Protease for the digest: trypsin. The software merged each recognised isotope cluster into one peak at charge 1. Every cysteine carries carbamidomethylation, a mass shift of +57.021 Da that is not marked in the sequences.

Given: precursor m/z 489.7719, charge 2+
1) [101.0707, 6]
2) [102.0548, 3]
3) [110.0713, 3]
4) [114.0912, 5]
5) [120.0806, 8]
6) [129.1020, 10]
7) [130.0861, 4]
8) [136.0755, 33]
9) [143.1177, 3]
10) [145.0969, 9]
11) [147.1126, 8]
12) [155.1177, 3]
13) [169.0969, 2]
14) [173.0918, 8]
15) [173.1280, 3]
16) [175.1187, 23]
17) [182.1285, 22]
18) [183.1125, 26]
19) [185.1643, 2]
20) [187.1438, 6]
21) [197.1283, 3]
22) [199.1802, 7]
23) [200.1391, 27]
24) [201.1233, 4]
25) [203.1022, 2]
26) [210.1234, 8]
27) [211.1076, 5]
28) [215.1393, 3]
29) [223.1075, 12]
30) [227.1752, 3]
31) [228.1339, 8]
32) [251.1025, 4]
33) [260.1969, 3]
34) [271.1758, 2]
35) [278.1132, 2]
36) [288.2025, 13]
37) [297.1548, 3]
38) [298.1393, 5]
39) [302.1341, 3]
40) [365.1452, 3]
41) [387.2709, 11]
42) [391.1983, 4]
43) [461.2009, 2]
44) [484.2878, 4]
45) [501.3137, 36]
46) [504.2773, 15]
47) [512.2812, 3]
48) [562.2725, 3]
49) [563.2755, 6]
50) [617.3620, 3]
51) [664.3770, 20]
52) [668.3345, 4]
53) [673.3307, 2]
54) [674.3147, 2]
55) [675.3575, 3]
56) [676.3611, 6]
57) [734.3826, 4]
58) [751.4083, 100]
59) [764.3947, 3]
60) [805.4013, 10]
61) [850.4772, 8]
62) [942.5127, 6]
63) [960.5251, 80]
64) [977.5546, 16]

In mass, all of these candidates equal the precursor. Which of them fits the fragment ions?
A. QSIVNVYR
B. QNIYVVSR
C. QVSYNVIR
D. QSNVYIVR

Option C: QVSYNVIR.

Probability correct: 0.99
Annotated peaks: 175.1187 is y1, 288.2025 is y2, 387.2709 is y3, 501.3137 is y4, 664.3770 is y5, 751.4083 is y6, 850.4772 is y7, 228.1339 is b2, 271.1758 is y2-NH3, 484.2878 is y4-NH3, 734.3826 is y6-NH3, 210.1234 is b2-H2O, 211.1076 is b2-NH3, 297.1548 is b3-H2O, 298.1393 is b3-NH3, 461.2009 is b4-NH3, 673.3307 is b6-H2O, 674.3147 is b6-NH3, 101.0707 is a1, 200.1391 is a2, 223.1075 is SY-CO internal, 251.1025 is SY internal, 278.1132 is YN internal, 365.1452 is SYN internal, 136.0755 is immonium Y